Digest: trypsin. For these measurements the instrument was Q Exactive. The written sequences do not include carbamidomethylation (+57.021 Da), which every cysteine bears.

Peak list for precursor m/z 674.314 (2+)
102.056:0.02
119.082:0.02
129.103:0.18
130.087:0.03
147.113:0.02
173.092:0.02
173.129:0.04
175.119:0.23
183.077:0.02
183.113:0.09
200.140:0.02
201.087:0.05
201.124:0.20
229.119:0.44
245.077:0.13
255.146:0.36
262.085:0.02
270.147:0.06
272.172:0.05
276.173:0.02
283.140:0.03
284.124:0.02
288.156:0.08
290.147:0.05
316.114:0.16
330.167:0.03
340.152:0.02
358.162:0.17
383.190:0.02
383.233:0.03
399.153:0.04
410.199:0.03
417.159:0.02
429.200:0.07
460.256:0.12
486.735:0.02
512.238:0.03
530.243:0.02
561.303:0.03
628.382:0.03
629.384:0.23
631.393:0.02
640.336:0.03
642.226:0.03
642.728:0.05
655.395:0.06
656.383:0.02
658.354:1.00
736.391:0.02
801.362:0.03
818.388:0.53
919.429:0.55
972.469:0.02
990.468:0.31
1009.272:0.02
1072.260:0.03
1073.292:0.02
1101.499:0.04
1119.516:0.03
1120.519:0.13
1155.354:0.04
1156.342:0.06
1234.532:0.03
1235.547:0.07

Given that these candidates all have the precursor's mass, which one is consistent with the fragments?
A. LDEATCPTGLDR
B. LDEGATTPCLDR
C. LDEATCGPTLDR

The answer is LDEATCPTGLDR, option A. Series b and y, matched ions: 14 for A, 7 for B and 12 for C.

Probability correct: 0.99
Peak assignments: 175.119 is y1 | 290.147 is y2 | 460.256 is y4 | 561.303 is y5 | 658.354 is y6 | 818.388 is y7 | 919.429 is y8 | 990.468 is y9 | 1119.516 is y10 | 1234.532 is y11 | 229.119 is b2 | 358.162 is b3 | 429.200 is b4 | 530.243 is b5 | 640.336 is y6-H2O | 801.362 is y7-NH3 | 972.469 is y9-H2O | 486.735 is y9-H2O++ | 1101.499 is y10-H2O | 340.152 is b3-H2O | 512.238 is b5-H2O | 201.124 is a2 | 330.167 is a3 | 173.092 is internal AT | 183.077 is internal EA-H2O | 201.087 is internal EA | 245.077 is internal DE | 262.085 is internal TC | 316.114 is internal DEA | 417.159 is internal DEAT | 102.056 is immonium E